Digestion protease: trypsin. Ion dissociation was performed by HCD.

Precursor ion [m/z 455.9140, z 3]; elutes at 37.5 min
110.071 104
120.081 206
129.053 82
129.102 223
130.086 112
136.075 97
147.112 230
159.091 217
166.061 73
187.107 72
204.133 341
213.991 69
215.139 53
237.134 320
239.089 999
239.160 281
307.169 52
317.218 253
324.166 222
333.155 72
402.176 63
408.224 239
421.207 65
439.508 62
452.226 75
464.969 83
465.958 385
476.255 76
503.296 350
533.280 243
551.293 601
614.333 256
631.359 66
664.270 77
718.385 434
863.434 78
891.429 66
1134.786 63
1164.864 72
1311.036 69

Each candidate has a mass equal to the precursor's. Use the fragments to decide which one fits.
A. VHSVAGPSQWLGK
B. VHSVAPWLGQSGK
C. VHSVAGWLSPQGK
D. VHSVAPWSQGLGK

Option A.

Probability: 99%
Annotated peaks:
110.071  imm H
129.102  y1-H2O
130.086  y1-NH3
147.112  y1
159.091  imm W
187.107  y2-NH3
204.133  y2
237.134  b2
317.218  y3
324.166  b3
402.176  internal-SQW
408.224  y7^2
503.296  y4
533.280  b6-H2O
551.293  b6
614.333  y5-NH3
631.359  y5
718.385  y6
863.434  b9